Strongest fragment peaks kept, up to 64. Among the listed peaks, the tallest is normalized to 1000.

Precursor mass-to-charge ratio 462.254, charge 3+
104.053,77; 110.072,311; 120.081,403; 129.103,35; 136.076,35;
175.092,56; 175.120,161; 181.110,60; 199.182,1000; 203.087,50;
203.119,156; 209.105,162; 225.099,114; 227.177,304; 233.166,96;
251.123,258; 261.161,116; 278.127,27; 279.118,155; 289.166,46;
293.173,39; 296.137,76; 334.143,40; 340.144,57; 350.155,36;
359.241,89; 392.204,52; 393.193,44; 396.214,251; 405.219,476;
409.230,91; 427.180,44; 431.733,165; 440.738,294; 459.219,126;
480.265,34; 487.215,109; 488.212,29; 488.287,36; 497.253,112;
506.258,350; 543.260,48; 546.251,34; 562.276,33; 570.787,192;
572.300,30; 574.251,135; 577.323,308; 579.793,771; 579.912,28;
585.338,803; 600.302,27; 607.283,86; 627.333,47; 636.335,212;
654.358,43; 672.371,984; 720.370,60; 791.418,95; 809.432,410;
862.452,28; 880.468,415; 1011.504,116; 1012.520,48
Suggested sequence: LLFMAHSPELAR (prob. 99%)
Modified residues: none
Matched intensity: 87%
Backbone bonds with an ion: 10 of 11
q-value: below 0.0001
Protein match: DUF1722 domain-containing protein (C3Y92_13615, A0A4P6HME1)
Order taken from the database: L10-A11
Interpreted peaks: imm. M = 104.05, imm. H = 110.07, imm. F = 120.08, int(MA-CO) = 175.09, y1 = 175.12, int(AH-CO) = 181.11, a2 = 199.18, int(MA) = 203.09, int(AH) = 209.11, int(HS) = 225.10, b2 = 227.18, int(LF-CO) = 233.17, int(FM-CO) = 251.12, int(LF) = 261.16, int(AHS-H2O) = 278.13, int(FM) = 279.12, y5++ = 293.17, int(AHS) = 296.14, int(MAH) = 340.14, int(FMA) = 350.16, y3 = 359.24, int(LFM) = 392.20, int(AHSP) = 393.19, y7-H2O++ = 396.21, y7++ = 405.22, int(MAHS) = 427.18, y8-H2O++ = 431.73, y8++ = 440.74, int(FMAH) = 487.22, y4 = 488.29, y9-H2O++ = 497.25, y9++ = 506.26, y10-H2O++ = 570.79, y10++ = 579.79, y5 = 585.34, y11-H2O++ = 627.33, y11++ = 636.34, y6-H2O = 654.36, y6 = 672.37, y7-H2O = 791.42, y7 = 809.43, y8-H2O = 862.45, y8 = 880.47, y9 = 1011.50

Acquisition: The sample: material: cells; genotype: wild type; treatment: electron donor: methanol; dose: 20 mM; medium: sulfate basal medium with cobalt and vitamin B12; time: mid-exponential phase. Protein digestion was performed with trypsin. Fragment spectra were generated by HCD and measured on Orbitrap Exploris 480.